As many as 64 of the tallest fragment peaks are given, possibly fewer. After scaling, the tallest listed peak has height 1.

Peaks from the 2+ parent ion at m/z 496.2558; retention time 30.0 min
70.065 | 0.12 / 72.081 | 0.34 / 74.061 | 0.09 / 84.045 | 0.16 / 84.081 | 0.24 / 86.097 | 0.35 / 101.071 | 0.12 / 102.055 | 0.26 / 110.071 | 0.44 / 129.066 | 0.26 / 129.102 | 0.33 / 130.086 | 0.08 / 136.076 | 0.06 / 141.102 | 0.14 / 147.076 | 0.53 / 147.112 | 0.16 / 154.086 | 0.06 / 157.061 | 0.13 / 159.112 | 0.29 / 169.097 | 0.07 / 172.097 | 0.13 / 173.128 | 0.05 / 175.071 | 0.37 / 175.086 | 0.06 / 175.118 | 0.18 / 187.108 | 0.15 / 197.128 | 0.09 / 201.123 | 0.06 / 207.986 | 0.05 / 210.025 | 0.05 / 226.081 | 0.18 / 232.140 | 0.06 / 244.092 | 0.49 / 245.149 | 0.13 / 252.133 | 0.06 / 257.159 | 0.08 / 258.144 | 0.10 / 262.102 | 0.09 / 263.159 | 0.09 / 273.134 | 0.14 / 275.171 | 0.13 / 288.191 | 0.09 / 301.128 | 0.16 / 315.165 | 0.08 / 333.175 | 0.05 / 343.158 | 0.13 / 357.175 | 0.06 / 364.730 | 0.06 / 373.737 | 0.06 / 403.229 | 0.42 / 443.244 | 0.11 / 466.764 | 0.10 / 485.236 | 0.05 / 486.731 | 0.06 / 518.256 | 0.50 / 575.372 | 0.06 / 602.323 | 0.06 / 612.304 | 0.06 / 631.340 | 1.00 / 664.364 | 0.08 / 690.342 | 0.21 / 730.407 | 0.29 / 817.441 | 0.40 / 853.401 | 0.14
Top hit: SSSVLDGAQK
Assignment confidence: 0.99
Lower-ranked matches: none in contention
Monoisotopic mass: 990.4982 Da
Matched intensity: 65%
Bonds covered: 7 of 9
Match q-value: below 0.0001
Order not shown by the fragments: G7-A8
Fragment assignments: {"147.112": "y1", "275.171": "y2", "403.229": "y4", "518.256": "y5", "631.340": "y6", "730.407": "y7", "817.441": "y8", "175.071": "b2", "262.102": "b3", "129.102": "y1-18", "130.086": "y1-17", "257.159": "y2-18", "258.144": "y2-17", "157.061": "b2-18", "244.092": "b3-18", "343.158": "b4-18", "147.076": "a2", "129.066": "internal GA", "159.112": "internal SV-28", "169.097": "internal SV-18", "187.108": "internal SV", "357.175": "internal LDGA", "72.081": "immonium V", "84.045": "immonium Q-17", "84.081": "immonium K-17", "86.097": "immonium L/I", "101.071": "immonium Q"}

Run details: The sample was taken from Amycolatopsis mediterranei S699. Recorded for this sample: material: cells. The protease here was trypsin. Measurements were performed with Q Exactive as the instrument.